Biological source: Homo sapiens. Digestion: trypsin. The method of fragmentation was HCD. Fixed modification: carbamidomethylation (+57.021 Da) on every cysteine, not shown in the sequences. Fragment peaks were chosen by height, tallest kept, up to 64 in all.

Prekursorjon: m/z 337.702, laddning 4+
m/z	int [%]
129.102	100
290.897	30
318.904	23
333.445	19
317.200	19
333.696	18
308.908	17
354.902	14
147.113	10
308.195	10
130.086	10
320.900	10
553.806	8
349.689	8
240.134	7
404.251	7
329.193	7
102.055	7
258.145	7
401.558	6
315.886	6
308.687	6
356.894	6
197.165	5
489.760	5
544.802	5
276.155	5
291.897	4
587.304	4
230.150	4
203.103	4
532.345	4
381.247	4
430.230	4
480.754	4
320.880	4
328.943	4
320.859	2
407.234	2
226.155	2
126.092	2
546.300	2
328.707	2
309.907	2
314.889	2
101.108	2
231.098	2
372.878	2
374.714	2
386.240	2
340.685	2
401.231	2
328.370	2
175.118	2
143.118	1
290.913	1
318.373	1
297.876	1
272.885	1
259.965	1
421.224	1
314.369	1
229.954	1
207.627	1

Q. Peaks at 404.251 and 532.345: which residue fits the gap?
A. The gap comes to 128.094. The residue that fits is lysine (K), residue mass 128.095.

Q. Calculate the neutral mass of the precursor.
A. 1346.779 Da = 4 × (m/z − 1.00728).

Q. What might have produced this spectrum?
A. KIKTEDTKKEK
P(correct): 99%

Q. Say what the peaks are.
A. a1 at 101.108, Imm-E at 102.055, y1-H2O at 129.102, y1-NH3 at 130.086, y1 at 147.113, y2-H2O at 258.145, y2 at 276.155, y5-H2O^2 at 308.195, y5-NH3^2 at 308.687, y5^2 at 317.200, precursor-NH3^4 at 333.445, precursor-NH3^4 13C at 333.696, b6-NH3^2 at 349.689, y6^2 at 374.714, y3-H2O at 386.240, b10^3 at 401.231, y3 at 404.251, y10^3 at 407.234, y7-H2O^2 at 430.230, y8-H2O^2 at 480.754, y8^2 at 489.760, y4 at 532.345, y9-H2O^2 at 544.802, y9^2 at 553.806

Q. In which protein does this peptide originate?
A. DNA topoisomerase 1 (TOP1, P11387), residues 151 to 161.